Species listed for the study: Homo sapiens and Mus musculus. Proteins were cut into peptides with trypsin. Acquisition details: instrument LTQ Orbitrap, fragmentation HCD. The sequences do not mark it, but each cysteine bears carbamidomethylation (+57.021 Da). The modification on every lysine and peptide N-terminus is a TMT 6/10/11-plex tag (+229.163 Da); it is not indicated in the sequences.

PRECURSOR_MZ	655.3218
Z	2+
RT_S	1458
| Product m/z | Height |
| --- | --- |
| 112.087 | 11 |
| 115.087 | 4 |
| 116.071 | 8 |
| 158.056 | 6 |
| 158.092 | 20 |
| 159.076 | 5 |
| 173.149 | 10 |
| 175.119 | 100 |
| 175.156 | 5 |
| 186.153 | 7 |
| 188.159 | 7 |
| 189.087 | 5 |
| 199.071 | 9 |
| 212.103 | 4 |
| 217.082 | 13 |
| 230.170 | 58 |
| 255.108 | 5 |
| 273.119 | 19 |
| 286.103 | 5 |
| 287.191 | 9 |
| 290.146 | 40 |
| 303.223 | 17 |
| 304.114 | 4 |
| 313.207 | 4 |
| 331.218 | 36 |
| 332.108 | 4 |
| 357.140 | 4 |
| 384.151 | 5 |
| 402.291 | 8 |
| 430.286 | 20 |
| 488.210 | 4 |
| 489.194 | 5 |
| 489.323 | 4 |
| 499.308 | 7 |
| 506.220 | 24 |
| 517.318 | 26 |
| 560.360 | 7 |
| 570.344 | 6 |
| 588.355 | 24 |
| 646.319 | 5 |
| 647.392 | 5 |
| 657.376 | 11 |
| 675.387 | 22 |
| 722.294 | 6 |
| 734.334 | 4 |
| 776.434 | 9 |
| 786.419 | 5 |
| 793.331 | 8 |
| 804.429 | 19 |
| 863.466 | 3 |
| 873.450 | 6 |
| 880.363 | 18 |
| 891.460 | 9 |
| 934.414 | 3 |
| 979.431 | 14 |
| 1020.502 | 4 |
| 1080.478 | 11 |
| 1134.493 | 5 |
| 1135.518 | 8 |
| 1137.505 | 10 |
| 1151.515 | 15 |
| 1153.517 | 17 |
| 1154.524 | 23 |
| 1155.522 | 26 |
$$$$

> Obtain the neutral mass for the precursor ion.
1308.629 Da, found by subtracting 1.00728 from the m/z and multiplying the difference by 2.

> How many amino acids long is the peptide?
Residues: 10.

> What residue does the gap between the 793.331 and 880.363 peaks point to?
For a gap of 87.032, the match is serine (S), with residue mass 87.032.

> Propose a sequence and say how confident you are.
TVSASESEDR - near certain, 99%

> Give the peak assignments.
112.087 [imm. R-NH3], 158.092 [y1-NH3], 159.076 [int. SA], 175.119 [y1], 189.087 [int. SE-CO], 199.071 [int. SE-H2O], 217.082 [int. SE], 230.170 [whole tag], 273.119 [y2-NH3], 286.103 [int. SES-H2O], 290.146 [y2], 303.223 [a1], 304.114 [int. SES], 331.218 [b1], 332.108 [int. SED], 402.291 [a2], 430.286 [b2], 488.210 [y4-H2O], 489.194 [y4-NH3], 489.323 [a3], 499.308 [b3-H2O], 506.220 [y4], 517.318 [b3], 560.360 [a4], 570.344 [b4-H2O], 588.355 [b4], 646.319 [p-H2O(2+)], 647.392 [a5], 657.376 [b5-H2O], 675.387 [b5], 722.294 [y6], 776.434 [a6], 786.419 [b6-H2O], 793.331 [y7], 804.429 [b6], 863.466 [a7], 873.450 [b7-H2O], 880.363 [y8], 891.460 [b7], 979.431 [y9], 1020.502 [b8]

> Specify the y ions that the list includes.
y1, y2, y4, y6, y7, y8 and y9.

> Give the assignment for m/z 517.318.
Identity of m/z 517.318: b3 - the first 3 residues (TVS), charge 1+.

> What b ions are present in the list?
b1, b2, b3, b4, b5, b6, b7 and b8.